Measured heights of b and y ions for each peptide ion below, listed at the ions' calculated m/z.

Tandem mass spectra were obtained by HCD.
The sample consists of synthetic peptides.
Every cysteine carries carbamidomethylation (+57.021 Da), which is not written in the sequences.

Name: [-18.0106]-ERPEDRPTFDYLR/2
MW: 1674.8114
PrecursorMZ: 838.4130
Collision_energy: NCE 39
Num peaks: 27
175.119 73 y1
268.140 81 b2
288.203 7 y2
365.193 3 b3
383.186 1 b6++
451.266 100 y3
494.236 25 b4
534.285 12 y8++
555.770 1 b9++
566.293 5 y4
591.799 6 y9++
609.263 89 b5
613.283 31 b10++
694.815 3 b11++
704.846 8 y11++
713.362 5 y5
751.357 5 b12++
765.364 5 b6
814.409 4 y6
911.462 48 y7
1067.563 9 y8
1110.533 2 b9
1182.590 2 y9
1225.560 5 b10
1388.623 2 b11
1408.686 2 y11
1501.707 1 b12

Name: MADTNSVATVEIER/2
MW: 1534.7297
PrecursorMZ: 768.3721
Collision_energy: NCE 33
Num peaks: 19
175.119 14 y1
203.085 16 b2
304.162 7 y2
318.112 20 b3
417.246 11 y3
419.159 9 b4
533.202 3 b5
546.288 17 y4
620.234 4 b6
645.357 13 y5
719.303 1 b7
746.404 34 y6
817.441 100 y7
916.510 36 y8
1003.542 39 y9
1117.585 26 y10
1218.632 12 y11
1333.659 13 y12
1404.697 3 y13

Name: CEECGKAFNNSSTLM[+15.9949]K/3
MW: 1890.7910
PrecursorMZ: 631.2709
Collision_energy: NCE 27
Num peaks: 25
147.113 6 y1
290.081 43 b2
294.148 9 y2
407.232 6 y3
418.157 4 b7++
419.123 17 b3
491.691 4 b8++
508.280 6 y4
548.713 7 b9++
579.154 4 b4
595.312 19 y5
605.734 6 b10++
649.250 4 b11++
657.330 28 y12++
682.344 20 y6
737.345 52 y13++
796.387 19 y7
801.866 100 y14++
835.307 6 b7
866.387 19 y15++
910.430 13 y8
982.376 7 b8
1057.498 4 y9
1096.419 2 b9
1128.535 7 y10

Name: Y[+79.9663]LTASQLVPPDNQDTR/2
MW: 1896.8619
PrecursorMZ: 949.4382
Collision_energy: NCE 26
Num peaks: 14
276.167 2 y2
458.169 2 b3
529.206 1 b4
633.295 3 y5
744.296 3 b6
748.322 3 y6
845.375 2 y7
857.380 9 b7
942.428 100 y8
956.449 10 b8
1041.496 8 y9
1154.580 3 y10
1282.639 1 y11
1369.671 3 y12

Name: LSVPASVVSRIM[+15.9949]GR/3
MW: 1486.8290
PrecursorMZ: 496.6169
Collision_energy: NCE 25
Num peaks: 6
201.123 5 b2
510.785 3 y9++
546.303 5 y10++
594.830 100 y11++
644.364 14 y12++
687.880 15 y13++

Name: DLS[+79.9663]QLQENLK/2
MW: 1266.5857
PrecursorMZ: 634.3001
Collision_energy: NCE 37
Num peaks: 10
147.113 75 y1
229.118 35 b2
260.197 33 y2
316.174 7 y5++
374.240 57 y3
503.282 61 y4
631.341 84 y5
744.425 100 y6
872.484 16 y7
1039.482 5 y8